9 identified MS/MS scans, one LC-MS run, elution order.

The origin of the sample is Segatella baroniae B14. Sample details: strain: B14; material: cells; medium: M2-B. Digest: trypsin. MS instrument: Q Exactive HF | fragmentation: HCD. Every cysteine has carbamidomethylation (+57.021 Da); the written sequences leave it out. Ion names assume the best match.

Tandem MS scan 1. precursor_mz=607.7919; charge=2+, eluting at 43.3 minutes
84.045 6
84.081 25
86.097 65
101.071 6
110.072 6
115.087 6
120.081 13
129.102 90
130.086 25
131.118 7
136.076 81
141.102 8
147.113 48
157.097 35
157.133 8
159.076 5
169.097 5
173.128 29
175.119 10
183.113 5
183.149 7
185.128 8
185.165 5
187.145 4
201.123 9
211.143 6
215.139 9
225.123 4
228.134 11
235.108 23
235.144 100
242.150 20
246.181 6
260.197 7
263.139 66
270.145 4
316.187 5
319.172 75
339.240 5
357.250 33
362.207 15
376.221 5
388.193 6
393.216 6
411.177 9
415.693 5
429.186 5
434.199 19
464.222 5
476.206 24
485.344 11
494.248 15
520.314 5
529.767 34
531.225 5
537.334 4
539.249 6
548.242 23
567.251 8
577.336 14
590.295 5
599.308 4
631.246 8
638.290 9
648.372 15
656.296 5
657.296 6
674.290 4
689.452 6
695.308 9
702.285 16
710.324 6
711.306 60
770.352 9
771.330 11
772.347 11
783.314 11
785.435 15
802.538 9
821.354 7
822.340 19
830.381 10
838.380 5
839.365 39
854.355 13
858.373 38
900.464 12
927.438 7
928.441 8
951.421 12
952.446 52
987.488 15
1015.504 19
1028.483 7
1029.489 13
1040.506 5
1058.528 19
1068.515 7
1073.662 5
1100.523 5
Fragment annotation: 84.045: imm(Q-NH3), 86.097: imm(L/I), 101.071: imm(Q), 136.076: imm(Y), 175.119: y1, 235.144: a2, 263.139: b2, 319.172: y3, 376.221: b3, 411.177: y7-H2O^2+, 434.199: y4, 548.242: y5, 711.306: y6, 821.354: y7-H2O, 822.340: y7-NH3, 839.365: y7, 952.446: y8
Rank 1: YVIQYNN[+0.9840]SGR
Posterior probability: 99%
Could also be: none close

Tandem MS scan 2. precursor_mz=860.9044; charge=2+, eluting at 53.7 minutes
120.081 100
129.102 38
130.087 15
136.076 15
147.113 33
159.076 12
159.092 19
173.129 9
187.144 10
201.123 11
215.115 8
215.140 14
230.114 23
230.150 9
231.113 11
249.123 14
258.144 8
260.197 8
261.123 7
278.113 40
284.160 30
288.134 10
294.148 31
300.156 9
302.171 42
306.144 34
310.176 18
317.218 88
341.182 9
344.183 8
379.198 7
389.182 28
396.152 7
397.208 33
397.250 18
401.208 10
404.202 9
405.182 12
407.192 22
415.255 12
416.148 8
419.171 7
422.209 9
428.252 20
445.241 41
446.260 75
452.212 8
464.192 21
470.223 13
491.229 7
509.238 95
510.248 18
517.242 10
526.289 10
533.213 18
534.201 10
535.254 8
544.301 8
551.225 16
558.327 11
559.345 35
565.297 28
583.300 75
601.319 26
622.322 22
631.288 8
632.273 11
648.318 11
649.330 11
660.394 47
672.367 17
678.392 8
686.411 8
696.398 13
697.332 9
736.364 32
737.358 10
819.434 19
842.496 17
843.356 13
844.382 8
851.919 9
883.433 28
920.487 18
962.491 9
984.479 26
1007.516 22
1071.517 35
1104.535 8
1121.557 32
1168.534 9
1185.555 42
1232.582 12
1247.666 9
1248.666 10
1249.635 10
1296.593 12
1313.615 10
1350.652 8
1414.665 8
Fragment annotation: 120.081: imm(F), 129.102: y1-H2O, 130.087: y1-NH3, 147.113: y1, 159.076: b2, 230.150: y2-CH4SO, 288.134: b3-H2O, 294.148: y2, 306.144: b3, 379.198: a4, 389.182: b4-H2O, 405.182: y3-NH3, 407.192: b4, 422.209: y3, 445.241: y4-CH4SO, 491.229: y4-H2O, 509.238: y4, 517.242: b5-H2O, 535.254: b5, 558.327: y5-CH4SO, 622.322: y5, 631.288: b6-H2O, 632.273: b6-NH3, 672.367: y6-CH4SO, 736.364: y6, 819.434: y7-CH4SO, 883.433: y7, 920.487: y8-CH4SO, 984.479: y8, 1007.516: y9-CH4SO, 1071.517: y9, 1121.557: y10-CH4SO, 1168.534: y10-NH3, 1185.555: y10, 1296.593: y11-NH3, 1313.615: y11, 1414.665: y12
Rank 1: TGFTQNSTFNISQM[+15.9949]K as its M+1 isotope
Posterior probability: 99%
Could also be: none close

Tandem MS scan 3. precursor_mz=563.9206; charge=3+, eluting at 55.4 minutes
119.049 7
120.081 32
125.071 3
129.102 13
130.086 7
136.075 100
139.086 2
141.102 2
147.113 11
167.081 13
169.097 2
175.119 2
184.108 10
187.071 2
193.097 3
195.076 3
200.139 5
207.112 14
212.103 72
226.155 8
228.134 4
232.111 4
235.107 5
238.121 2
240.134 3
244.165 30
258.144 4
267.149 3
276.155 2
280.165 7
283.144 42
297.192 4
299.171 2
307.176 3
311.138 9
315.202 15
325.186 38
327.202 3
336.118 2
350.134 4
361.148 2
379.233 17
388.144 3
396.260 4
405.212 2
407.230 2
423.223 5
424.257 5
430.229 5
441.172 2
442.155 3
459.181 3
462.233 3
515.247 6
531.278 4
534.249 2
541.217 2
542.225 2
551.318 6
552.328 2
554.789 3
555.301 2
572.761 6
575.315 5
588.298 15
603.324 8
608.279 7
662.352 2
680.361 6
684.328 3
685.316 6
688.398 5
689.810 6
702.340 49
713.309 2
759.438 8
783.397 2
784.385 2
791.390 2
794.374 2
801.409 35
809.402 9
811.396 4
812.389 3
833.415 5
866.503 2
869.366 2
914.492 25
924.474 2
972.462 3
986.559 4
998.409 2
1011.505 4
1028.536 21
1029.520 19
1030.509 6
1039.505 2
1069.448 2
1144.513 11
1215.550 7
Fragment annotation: 120.081: imm(F), 129.102: y1-H2O, 130.086: y1-NH3, 136.075: imm(Y), 147.113: y1, 258.144: y2-H2O, 276.155: y2, 283.144: a2, 311.138: b2, 336.118: DGY internal, 350.134: YAD internal, 405.212: y3-H2O, 423.223: y3, 515.247: y8^2+, 551.318: y4, 572.761: y9^2+, 608.279: y10^2+, 662.352: y5-H2O, 680.361: y5, 689.810: y11^2+, 791.390: y6-H2O, 809.402: y6, 972.462: y7, 1144.513: y9, 1215.550: y10
Rank 1: YFYADGYEEKFEK as its M+1 isotope
Posterior probability: 99%
Could also be: none close

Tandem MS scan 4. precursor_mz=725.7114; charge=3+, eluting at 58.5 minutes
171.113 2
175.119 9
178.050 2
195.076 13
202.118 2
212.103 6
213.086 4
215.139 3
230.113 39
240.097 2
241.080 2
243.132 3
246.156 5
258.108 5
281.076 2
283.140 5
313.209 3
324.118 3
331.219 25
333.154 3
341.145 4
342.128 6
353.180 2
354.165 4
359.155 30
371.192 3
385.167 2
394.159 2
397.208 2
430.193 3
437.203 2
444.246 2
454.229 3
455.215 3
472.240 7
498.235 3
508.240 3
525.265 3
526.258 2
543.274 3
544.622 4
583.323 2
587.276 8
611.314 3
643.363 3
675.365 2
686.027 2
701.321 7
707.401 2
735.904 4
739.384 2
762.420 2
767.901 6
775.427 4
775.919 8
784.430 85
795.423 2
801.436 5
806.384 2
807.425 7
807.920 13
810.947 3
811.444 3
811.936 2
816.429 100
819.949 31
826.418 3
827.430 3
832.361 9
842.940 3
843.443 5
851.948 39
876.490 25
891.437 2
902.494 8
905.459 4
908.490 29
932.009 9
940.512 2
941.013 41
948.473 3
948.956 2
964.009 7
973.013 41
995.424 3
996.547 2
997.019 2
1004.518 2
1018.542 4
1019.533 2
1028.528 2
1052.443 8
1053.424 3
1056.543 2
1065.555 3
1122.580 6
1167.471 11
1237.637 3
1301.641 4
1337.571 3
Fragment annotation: 175.119: y1, 202.118: a2, 212.103: b2-H2O, 213.086: b2-NH3, 215.139: LT internal, 230.113: b2, 240.097: QE-H2O internal, 243.132: EL internal, 258.108: QE internal, 283.140: PGQ internal, 313.209: y2-H2O, 331.219: y2, 341.145: b3-H2O, 342.128: b3-NH3, 353.180: QEL-H2O internal, 359.155: b3, 371.192: QEL internal, 444.246: a4, 454.229: b4-H2O, 455.215: b4-NH3, 472.240: b4, 525.265: b5-H2O, 543.274: b5, 611.314: PGQSQI internal, 643.363: y11-CH4SO^2+, 675.365: y11^2+, 735.904: y13-CH4SO^2+, 767.901: y13^2+, 784.430: y14-CH4SO^2+, 807.920: y14-NH3^2+, 816.429: y14^2+, 819.949: y15-CH4SO^2+, 842.940: y15-H2O^2+, 843.443: y15-H2O^2+ isotope, 851.948: y15^2+, 876.490: y16-CH4SO^2+, 891.437: y7-NH3, 908.490: y16^2+, 941.013: y17-CH4SO^2+, 964.009: y17-H2O^2+, 973.013: y17^2+, 1004.518: y8-NH3, 1028.528: y18-NH3^2+
Rank 1: TQELAPGQSQILTM[+15.9949]TIDRR as its M+1 isotope
Posterior probability: 99%
Could also be: none close

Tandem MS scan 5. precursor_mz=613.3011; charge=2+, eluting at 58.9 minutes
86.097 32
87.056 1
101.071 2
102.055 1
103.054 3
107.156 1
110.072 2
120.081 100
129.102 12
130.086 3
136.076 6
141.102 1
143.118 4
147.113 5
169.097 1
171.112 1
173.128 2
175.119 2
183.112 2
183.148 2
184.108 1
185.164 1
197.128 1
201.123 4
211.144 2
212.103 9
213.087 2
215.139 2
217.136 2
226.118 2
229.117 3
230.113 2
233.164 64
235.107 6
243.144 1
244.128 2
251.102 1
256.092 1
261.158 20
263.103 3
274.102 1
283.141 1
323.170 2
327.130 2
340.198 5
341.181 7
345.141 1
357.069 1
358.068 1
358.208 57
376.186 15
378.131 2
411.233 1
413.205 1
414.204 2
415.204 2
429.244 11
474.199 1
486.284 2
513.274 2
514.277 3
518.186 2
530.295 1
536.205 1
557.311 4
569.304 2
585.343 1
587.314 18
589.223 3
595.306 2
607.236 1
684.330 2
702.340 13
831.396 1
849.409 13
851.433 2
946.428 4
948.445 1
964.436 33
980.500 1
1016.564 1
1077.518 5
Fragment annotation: 86.097: imm(L/I), 87.056: imm(N), 120.081: imm(F), 129.102: y1-H2O, 130.086: y1-NH3, 141.102: AP-CO internal, 147.113: y1, 169.097: AP internal, 184.108: PN-CO internal, 201.123: LD-CO internal, 212.103: PN internal, 229.117: LD internal, 230.113: GTA internal, 233.164: a2, 235.107: DF-CO internal, 243.144: y2-H2O, 244.128: y2-NH3, 256.092: DGT-H2O internal, 261.158: b2, 263.103: DF internal, 274.102: DGT internal, 283.141: APN internal, 340.198: y3-H2O, 341.181: y3-NH3, 345.141: DGTA internal, 358.208: y3, 376.186: b3, 378.131: DFD internal, 411.233: y4-H2O, 429.244: y4, 530.295: y5, 569.304: y6-H2O, 587.314: y6, 684.330: y7-H2O, 702.340: y7, 831.396: y8-H2O, 849.409: y8, 946.428: b9-H2O, 964.436: b9, 1077.518: y10
Rank 1: FLDFDGTAPNK as its M+1 isotope
Posterior probability: 99%
Could also be: none close

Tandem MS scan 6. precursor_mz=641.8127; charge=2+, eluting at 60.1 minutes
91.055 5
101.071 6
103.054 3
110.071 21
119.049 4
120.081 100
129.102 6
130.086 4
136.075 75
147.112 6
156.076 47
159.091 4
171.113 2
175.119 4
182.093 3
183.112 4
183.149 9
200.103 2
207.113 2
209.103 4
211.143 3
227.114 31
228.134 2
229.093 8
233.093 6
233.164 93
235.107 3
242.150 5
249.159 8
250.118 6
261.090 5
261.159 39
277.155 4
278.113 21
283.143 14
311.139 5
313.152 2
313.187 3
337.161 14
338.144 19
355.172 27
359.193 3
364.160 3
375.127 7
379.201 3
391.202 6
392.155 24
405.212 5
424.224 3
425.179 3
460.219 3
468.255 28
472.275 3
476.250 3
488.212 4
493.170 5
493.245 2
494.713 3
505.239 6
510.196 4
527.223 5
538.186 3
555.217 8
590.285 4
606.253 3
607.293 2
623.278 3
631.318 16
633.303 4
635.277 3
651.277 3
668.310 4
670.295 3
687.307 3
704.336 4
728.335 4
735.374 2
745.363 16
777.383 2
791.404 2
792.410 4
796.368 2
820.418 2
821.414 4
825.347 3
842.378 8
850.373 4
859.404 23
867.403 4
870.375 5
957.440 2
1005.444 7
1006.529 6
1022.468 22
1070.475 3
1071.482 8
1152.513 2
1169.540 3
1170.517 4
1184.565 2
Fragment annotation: 101.071: imm(Q), 110.071: imm(H), 120.081: imm(F), 136.075: imm(Y), 156.076: y1, 200.103: QA internal, 209.103: y2-H2O, 227.114: y2, 229.093: NN internal, 233.164: a2, 242.150: IQ internal, 249.159: YI-CO internal, 250.118: YN-CO internal, 261.159: b2, 277.155: YI internal, 278.113: YN internal, 283.143: FY-CO internal, 311.139: FY internal, 313.187: IQA internal, 337.161: y3-H2O, 338.144: y3-NH3, 355.172: y3, 392.155: YNN internal, 405.212: YIQ internal, 424.224: b3, 425.179: FYN internal, 468.255: y4, 476.250: YIQA internal, 505.239: NNYI internal, 555.217: YNNY internal, 631.318: y5, 633.303: prec-NH3^2+, 635.277: b5-NH3, 728.335: y6-NH3, 745.363: y6, 842.378: y7-NH3, 859.404: y7, 1005.444: y8-NH3, 1022.468: y8, 1152.513: y9-NH3, 1169.540: y9
Rank 1: LFYNNYIQAH
Posterior probability: 99%
Could also be: none close

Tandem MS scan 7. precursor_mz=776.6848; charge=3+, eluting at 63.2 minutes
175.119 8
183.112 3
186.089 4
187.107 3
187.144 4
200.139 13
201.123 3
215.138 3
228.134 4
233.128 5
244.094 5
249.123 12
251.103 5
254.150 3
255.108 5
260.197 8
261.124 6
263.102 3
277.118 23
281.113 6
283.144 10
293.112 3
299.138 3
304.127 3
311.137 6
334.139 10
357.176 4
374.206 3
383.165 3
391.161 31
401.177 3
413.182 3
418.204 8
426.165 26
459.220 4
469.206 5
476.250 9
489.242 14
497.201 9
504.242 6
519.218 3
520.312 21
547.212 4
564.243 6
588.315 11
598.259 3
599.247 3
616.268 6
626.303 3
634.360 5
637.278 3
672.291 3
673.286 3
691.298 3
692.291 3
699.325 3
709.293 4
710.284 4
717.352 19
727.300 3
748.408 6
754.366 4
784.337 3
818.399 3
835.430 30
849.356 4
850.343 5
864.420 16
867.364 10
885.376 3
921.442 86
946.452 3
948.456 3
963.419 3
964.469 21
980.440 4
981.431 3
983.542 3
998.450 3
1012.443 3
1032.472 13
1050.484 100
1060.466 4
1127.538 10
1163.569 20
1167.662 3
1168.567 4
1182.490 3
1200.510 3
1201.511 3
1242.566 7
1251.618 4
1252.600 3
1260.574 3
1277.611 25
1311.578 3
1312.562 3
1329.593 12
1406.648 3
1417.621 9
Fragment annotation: 255.108: b3-H2O, 260.197: y2, 374.206: PYI internal, 383.165: b4-H2O, 401.177: b4, 520.312: y4, 547.212: b5-NH3, 564.243: b5, 634.360: y5, 709.293: b6-H2O, 710.284: b6-NH3, 727.300: b6, 748.408: y6, 784.337: b7, 818.399: y7-NH3, 835.430: y7, 867.364: b8-H2O, 885.376: b8, 946.452: y8-H2O, 964.469: y8, 980.440: b9-H2O, 981.431: b9-NH3, 998.450: b9, 1127.538: y9, 1182.490: b11-H2O, 1200.510: b11, 1201.511: b11 isotope, 1242.566: y10, 1311.578: y11-H2O, 1312.562: y11-NH3, 1329.593: y11
Rank 1: NGTQYYGTISDYESNNPYIK as its M+1 isotope
Posterior probability: 99%
Could also be: none close

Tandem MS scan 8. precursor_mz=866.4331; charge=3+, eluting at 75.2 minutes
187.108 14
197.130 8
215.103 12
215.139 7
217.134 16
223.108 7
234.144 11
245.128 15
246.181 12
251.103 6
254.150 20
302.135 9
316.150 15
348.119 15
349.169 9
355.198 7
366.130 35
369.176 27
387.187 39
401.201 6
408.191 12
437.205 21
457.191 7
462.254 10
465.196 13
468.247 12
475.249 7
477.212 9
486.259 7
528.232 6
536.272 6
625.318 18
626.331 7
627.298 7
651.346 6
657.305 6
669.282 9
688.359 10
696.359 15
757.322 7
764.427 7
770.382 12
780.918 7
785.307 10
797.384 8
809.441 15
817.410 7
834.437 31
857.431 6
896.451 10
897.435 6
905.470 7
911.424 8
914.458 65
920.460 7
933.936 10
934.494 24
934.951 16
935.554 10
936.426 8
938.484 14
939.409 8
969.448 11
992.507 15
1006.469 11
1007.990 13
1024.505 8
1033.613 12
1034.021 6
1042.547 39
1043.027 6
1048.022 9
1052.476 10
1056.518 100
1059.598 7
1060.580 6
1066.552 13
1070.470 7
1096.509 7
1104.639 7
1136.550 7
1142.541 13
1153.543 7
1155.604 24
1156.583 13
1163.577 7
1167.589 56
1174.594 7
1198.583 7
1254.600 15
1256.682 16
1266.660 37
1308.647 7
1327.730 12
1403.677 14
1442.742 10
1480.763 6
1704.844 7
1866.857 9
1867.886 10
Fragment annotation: 246.181: y2, 254.150: b3-H2O, 316.150: TVD internal, 355.198: KPE internal, 369.176: b4-H2O, 387.187: b4, 401.201: DATI internal, 408.191: PFY internal, 468.247: b5-H2O, 475.249: y4, 486.259: b5, 669.282: PENVND internal, 688.359: y6, 817.410: y7, 896.451: y8-H2O, 897.435: y8-NH3, 914.458: y8, 1007.990: y17^2+, 1042.547: y9, 1048.022: y18-NH3^2+, 1056.518: y18^2+, 1163.577: y20^2+, 1254.600: y22-H2O^2+, 1256.682: y11, 1327.730: y12, 1442.742: y13, 1704.844: y15, 1867.886: y16
Rank 1: ATVDVPFYS[+27.9949]FDATIKPENVNDVK
Posterior probability: 85%
Could also be: none close

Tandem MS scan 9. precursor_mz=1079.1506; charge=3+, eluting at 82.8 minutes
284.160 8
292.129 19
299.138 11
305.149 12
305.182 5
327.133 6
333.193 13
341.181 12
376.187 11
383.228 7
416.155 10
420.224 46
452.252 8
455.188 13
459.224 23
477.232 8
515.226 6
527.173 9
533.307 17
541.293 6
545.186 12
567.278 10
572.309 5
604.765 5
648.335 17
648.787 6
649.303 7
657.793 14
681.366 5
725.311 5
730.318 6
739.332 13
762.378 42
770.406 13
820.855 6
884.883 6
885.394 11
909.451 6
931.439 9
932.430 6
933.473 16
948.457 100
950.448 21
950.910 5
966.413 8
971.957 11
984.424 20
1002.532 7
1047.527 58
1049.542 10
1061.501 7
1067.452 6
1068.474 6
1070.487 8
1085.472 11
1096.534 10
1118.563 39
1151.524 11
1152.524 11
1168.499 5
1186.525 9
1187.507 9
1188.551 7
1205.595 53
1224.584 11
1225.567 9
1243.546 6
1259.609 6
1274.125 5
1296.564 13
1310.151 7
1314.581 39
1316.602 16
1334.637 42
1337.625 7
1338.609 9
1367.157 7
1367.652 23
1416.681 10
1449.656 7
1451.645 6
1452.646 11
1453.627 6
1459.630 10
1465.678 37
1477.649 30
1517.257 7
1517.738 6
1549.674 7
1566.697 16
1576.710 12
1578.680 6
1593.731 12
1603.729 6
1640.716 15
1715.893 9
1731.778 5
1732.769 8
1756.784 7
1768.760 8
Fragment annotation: 292.129: YQ internal, 299.138: YY-CO internal, 327.133: YY internal, 333.193: y2, 341.181: PDK internal, 416.155: WND internal, 420.224: y3, 515.226: VWND internal, 527.173: b5-H2O, 533.307: y4, 545.186: b5, 648.335: y5, 648.787: b13-H2O^2+, 657.793: b13^2+, 730.318: b14-H2O^2+, 739.332: b14^2+, 762.378: y6, 820.855: b15^2+, 884.883: b16^2+, 931.439: y7-NH3, 948.457: y7, 966.413: b9-H2O, 984.424: b9, 1047.527: y8, 1067.452: b10-H2O, 1085.472: b10, 1118.563: y9, 1168.499: b11-H2O, 1186.525: b11, 1205.595: y10, 1243.546: b12, 1296.564: b13-H2O, 1314.581: b13, 1334.637: y11, 1449.656: a14, 1459.630: b14-H2O, 1465.678: y12, 1477.649: b14, 1576.710: y13-NH3, 1593.731: y13, 1640.716: b15, 1756.784: y14, 1768.760: b16
Rank 1: EDANDPDKVTTGAYYQMESAVWNDISWK as its M+2 isotope
Posterior probability: 99%
Could also be: none close